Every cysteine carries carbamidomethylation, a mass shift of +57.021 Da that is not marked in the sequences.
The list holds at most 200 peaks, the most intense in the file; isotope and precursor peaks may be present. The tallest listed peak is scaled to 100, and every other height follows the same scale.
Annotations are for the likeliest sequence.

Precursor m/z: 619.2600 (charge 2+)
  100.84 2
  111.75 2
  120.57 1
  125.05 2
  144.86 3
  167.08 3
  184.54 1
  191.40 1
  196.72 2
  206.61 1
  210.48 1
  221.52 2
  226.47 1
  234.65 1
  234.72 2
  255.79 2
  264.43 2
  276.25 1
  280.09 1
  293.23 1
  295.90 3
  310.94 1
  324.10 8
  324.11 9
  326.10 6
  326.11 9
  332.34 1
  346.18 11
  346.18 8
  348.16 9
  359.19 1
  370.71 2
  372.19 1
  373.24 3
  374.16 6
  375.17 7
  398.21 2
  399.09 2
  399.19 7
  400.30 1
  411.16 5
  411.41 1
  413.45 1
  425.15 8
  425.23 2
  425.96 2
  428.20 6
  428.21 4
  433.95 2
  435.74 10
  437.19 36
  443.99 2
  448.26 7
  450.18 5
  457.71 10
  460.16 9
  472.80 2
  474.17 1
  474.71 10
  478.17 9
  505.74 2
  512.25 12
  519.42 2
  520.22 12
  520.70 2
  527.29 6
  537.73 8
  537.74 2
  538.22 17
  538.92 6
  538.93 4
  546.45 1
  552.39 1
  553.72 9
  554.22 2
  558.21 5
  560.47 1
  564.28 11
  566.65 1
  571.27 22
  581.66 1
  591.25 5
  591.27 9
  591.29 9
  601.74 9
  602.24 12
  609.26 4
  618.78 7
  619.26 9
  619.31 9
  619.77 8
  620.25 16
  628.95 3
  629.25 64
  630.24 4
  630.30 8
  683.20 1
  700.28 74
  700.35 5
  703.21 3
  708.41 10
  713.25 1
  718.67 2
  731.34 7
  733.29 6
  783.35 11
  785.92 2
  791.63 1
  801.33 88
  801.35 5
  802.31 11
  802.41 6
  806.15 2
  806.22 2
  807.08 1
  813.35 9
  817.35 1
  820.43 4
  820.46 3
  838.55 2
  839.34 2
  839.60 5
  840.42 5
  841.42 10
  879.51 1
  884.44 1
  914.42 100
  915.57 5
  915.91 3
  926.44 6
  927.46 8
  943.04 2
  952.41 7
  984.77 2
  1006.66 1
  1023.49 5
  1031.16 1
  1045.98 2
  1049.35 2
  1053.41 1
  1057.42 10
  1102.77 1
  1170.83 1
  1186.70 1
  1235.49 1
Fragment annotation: 629.25 = y4, 700.28 = y5 +A, 801.33 = y6 +T, 914.42 = y7 +L, 457.71 = y7^2, 537.73 = y8^2 +C, 324.10 = b2 +YC, 437.19 = b3 +L, 609.26 = b5 +TA, 1057.42 = y8-17, 520.22 = b4-18, 591.27 = b5-18, 619.26 = p^2
Plausible peptides:
#1 YCLTAPNY[+79.9663]R: 0.98
Elemental formula: C51H77N14O18PS
Monoisotopic mass: 1236.4999 Da
Error: +4.5 ppm
Intensity explained: 43%
Bonds covered: 5 of 8
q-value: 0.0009
Precursor neutral mass: 1236.505 Da
Order not shown by the fragments: P6-R9

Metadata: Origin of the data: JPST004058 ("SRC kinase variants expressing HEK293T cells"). The sample derives from Homo sapiens. Sample details: strain: HEK293T; material: cell lysate; extract: TiO2 phosphopeptide enrichment. The peptides result from digestion with trypsin.